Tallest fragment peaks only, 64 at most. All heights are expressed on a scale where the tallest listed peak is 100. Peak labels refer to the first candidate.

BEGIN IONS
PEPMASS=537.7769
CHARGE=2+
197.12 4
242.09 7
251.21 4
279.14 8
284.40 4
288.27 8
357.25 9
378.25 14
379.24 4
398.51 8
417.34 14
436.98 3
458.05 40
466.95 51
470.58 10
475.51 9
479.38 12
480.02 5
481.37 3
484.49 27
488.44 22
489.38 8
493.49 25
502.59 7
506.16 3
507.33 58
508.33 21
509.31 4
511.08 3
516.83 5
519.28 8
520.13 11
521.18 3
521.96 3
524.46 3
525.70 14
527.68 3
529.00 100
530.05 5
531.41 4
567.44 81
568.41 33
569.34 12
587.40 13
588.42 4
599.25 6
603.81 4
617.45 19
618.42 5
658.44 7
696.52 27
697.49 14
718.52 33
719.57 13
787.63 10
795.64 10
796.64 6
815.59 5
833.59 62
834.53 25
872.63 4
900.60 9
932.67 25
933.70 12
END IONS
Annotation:
288.27	y2
417.34	y3
488.44	y4
617.45	y5
718.52	y6
833.59	y7
932.67	y8
466.95	y8++
357.25	b4
587.40	b6
658.44	b7
900.60	b9
815.59	y7-H2O
458.05	y8-H2O++
493.49	y9-H2O++
872.63	a9
529.00	precursor-H2O++
489.38	y4 iso1
588.42	b6 iso1
618.42	y5 iso1
719.57	y6 iso1
834.53	y7 iso1
933.70	y8 iso1
Top hit: AAVDTEAELR
P(correct): 99%
Other possibilities: none
Modifications: none
Calculated monoisotopic mass: 1073.5353 Da
Error: +3.7 ppm
Intensity explained: 52%
From protein: Uncharacterized protein (SELMODRAFT_425597, D8STM0)
Residues: 726-735
Species: Selaginella moellendorffii
Residues whose order the peaks leave open: none

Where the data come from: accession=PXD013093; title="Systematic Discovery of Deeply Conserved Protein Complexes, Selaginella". The sample material stems from Selaginella moellendorffii. Co-fractionation mass spectrometry of a native protein extract from the spike moss Selaginella moellendorffii to discover conserved protein complexes. One extract from green tissue was separated by size exclusion chromatography and by a triple-column ion exchange series, and each fraction was analysed by LC-MS/MS. Sample details: run type: fraction series; material: green tissue; extract: native protein extract, size exclusion chromatography; fraction: SEC fraction 04. Proteins were proteolysed with trypsin. Spectrometer: Orbitrap Fusion Lumos. Fragments were measured at unit resolution, so match them within 0.5 m/z.